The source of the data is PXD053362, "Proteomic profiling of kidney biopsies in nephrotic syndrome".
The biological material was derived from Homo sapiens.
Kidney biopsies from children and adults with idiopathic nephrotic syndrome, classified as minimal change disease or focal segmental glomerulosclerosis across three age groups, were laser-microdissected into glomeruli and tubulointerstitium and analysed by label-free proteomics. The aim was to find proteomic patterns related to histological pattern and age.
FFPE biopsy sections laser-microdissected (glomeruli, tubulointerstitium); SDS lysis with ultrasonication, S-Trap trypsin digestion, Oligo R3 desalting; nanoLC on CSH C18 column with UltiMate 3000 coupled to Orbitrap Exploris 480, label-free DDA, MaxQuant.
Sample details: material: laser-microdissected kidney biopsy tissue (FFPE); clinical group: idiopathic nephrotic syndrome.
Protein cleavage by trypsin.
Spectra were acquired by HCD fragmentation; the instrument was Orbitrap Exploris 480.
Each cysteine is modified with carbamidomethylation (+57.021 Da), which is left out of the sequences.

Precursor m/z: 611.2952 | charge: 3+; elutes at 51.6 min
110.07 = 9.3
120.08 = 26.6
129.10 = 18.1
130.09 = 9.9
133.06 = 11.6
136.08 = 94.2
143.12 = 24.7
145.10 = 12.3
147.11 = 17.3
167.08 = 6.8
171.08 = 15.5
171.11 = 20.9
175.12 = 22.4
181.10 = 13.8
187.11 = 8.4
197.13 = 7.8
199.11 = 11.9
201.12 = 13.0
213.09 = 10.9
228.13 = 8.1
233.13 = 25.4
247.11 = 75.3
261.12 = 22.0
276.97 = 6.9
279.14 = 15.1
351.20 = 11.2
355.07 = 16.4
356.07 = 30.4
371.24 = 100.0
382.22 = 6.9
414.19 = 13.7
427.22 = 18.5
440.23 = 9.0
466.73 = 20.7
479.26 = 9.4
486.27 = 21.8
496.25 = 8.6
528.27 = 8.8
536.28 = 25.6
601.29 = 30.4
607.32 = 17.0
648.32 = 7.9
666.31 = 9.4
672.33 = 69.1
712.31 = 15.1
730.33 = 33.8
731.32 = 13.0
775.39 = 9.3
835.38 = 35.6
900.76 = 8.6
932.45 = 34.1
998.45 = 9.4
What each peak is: y(3)+ at 371.24, immonium Y at 136.08, y(6)+ at 672.33, y(7)+ at 835.38, y(8)+ at 932.45, y(5)+ at 601.29, PY-CO internal at 233.13, a(2)+ at 143.12, y(1)+ at 175.12, PY internal at 261.12, y(4)+ at 486.27, b(2)+ at 171.11, y(8)++ at 466.73, PTVE internal at 427.22, PT-H2O internal at 181.10, TV internal at 201.12, PT internal at 199.11, b(4)-H2O+ at 351.20, DP internal at 213.09, PTVET internal at 528.27, PV internal at 197.13
Candidates:
* VAPTVETSDPYADDPVR (99%)
Modified residues: none | Formula: C79H122N20O30 | Precursor error: +0.1 ppm | Matched intensity: 56% | Cleavages seen: 8 of 16 | Protein: Sulfite oxidase, mitochondrial (SUOX, P51687) | Position in protein: 166-182 | Protein's organism: Homo sapiens | Observed mass: 1830.864 Da | Order not fixed by the main ion series: V1-A2, P3-D9, P15-V16